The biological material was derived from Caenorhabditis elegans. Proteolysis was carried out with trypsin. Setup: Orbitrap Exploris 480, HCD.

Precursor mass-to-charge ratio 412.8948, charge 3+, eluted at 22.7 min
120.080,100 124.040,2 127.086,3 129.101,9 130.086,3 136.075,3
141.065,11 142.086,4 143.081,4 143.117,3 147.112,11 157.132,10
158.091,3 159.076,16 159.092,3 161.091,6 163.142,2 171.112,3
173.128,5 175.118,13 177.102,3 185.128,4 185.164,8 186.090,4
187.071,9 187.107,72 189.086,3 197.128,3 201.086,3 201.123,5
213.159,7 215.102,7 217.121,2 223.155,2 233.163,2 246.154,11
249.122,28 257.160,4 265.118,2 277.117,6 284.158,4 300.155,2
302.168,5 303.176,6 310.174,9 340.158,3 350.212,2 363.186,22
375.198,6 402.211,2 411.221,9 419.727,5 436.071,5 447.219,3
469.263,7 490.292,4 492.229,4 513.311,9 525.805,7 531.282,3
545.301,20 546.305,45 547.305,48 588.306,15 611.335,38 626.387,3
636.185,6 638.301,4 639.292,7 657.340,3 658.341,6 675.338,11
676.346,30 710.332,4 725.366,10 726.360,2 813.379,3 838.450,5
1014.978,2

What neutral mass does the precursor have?
1235.663 Da, the result of (m/z minus 1.00728) times 3.

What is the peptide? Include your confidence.
1. GEIVLHGVEQR, secure

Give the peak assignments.
y1-NH3 at 158.091; a2 at 159.076; y1 at 175.118; b2 at 187.071; b3 at 300.155; y2 at 303.176; y6^2+ at 363.186; y7^2+ at 419.727; y8^2+ at 469.263; y9^2+ at 525.805; y4 at 531.282; y5 at 588.306; y6 at 725.366; y7 at 838.450

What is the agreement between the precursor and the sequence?
Calculation gives m/z 412.8947, hence an error of +0.3 ppm.

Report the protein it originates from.
Kinesin-like protein klp-12 (klp-12, G5EGS3), residues 176 to 186.

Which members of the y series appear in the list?
y1, y2, y4, y5, y6, y7, y8 and y9.

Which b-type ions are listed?
b2 and b3.